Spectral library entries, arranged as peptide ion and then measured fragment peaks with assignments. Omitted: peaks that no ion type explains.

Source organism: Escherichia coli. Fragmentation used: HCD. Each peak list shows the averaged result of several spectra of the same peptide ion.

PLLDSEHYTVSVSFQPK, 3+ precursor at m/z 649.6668
136.076	38	Y immonium
147.113	23	y1
183.149	100	a2
211.144	69	b2
226.155	17	y2-H2O
244.167	79	y2
298.141	12	LDS-H2O internal
316.149	13	LDS internal
334.176	12	VSF internal
355.199	17	y3-NH3
396.699	21	b7^2+
439.258	10	b4
519.297	11	y4
519.747	14	b9-H2O^2+
606.327	19	y5
868.930	24	y15^2+
891.499	17	y8
992.541	30	y9
Assignment confidence: 99%

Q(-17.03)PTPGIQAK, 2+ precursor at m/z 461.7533
101.071	11	Q immonium
127.087	5	PG-CO internal
129.102	54	y1-H2O
130.086	19	y1-NH3
143.118	22	GI-CO internal
147.113	32	y1
155.081	14	PG internal
171.113	17	GI internal
181.097	31	a2
200.139	6	y2-H2O
201.123	12	y2-NH3
209.092	36	b2
218.150	28	y2
242.149	6	IQ internal
268.165	8	PGI internal
299.171	8	GIQ internal
307.187	100	y6^2+
310.139	12	b3
328.197	17	y3-H2O
329.181	24	y3-NH3
346.208	22	y3
357.710	5	y7^2+
396.224	17	PGIQ internal
459.294	11	y4
464.213	9	b5
467.262	12	PGIQA internal
516.314	53	y5
613.367	82	y6
714.415	11	y7
Assignment confidence: 99%